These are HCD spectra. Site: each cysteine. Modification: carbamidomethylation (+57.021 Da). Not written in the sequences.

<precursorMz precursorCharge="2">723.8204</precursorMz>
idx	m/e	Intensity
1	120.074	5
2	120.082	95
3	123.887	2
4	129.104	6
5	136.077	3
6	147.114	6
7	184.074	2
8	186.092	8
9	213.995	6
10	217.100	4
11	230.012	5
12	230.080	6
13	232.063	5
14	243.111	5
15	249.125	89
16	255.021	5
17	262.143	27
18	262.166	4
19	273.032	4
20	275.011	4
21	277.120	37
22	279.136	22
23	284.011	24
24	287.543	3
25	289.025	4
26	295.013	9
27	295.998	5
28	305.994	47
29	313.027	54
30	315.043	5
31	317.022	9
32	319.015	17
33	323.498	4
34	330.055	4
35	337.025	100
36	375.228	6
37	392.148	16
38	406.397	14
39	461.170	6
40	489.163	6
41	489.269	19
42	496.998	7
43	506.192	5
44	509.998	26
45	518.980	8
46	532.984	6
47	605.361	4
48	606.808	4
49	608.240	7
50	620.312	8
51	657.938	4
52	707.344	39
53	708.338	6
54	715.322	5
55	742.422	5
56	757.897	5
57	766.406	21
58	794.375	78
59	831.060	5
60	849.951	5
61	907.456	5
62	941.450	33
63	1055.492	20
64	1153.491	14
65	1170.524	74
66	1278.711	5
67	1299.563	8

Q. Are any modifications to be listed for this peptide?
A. No, nothing to report.

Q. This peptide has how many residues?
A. Number of residues: 12.

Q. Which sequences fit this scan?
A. FEDNFSSMNLDK (firm, 99%)

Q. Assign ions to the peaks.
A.
Imm-F: 120.082
y1-H2O: 129.104
y1: 147.114
internal DN: 230.080
a2: 249.125
y2: 262.143
b2: 277.120
y3: 375.228
b3: 392.148
b4-NH3: 489.163
y4: 489.269
b4: 506.192
y5: 620.312
y6: 707.344
y7: 794.375
y8: 941.450
y9: 1055.492
y10-NH3: 1153.491
y10: 1170.524
y11: 1299.563

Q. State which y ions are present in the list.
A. y1, y2, y3, y4, y5, y6, y7, y8, y9, y10 and y11.

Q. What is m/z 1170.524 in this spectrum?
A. mz=1170.524; ion=y10; description=the last 10 residues (DNFSSMNLDK), charge 1+

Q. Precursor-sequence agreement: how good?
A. m/z (calc) = 723.8139; error = +8.9 ppm.